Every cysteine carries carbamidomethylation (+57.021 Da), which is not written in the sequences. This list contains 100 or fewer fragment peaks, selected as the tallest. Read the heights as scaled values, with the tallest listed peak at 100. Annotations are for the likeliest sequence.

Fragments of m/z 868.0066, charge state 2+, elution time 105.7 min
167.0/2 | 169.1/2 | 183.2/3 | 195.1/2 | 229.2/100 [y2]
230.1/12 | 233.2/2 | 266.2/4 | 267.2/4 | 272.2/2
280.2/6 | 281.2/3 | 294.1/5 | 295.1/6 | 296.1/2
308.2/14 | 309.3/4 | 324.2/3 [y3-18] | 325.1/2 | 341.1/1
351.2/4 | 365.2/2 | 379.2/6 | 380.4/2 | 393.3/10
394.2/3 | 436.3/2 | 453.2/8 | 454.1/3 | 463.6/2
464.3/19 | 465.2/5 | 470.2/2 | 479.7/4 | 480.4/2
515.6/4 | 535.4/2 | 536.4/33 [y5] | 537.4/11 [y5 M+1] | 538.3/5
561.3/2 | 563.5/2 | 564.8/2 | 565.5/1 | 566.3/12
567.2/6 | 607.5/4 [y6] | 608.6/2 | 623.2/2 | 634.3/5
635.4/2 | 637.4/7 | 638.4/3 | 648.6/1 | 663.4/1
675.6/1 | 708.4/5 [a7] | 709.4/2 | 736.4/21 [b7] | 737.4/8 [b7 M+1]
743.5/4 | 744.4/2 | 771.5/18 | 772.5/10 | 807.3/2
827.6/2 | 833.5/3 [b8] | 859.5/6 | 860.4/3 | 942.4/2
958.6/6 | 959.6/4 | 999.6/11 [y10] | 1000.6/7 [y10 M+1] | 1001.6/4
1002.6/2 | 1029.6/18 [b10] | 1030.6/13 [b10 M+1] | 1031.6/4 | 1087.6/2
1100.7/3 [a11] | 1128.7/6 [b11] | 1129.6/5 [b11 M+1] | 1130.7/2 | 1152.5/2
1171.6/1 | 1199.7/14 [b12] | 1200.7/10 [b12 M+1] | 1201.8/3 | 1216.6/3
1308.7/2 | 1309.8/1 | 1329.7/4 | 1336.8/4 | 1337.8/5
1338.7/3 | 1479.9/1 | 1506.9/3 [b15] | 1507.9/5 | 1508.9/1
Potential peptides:
1. AVPPEEIPPVVAPPIPL - 99%
Explained intensity: 46% | Cleavages seen: 6 of 16 | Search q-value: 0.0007 | Protein match: Titin (TTN, Q8WZ42) | Position in protein: 9878-9894 | Species: Homo sapiens | Neutral mass: 1733.999 Da

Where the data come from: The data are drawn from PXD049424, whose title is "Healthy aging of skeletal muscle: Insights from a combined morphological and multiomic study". Taxonomy: Homo sapiens. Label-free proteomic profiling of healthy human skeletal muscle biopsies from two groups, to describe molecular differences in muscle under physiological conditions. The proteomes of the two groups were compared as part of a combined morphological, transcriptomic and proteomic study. Sample conditions: material: skeletal muscle biopsy; clinical group: healthy (no neuromuscular disorder); extract: whole tissue protein lysate, tryptic digest. Protein digestion was performed with trypsin. Fragmentation: HCD; instrument: Orbitrap Fusion Lumos. The fragment scans are low resolution (about ±0.5 m/z).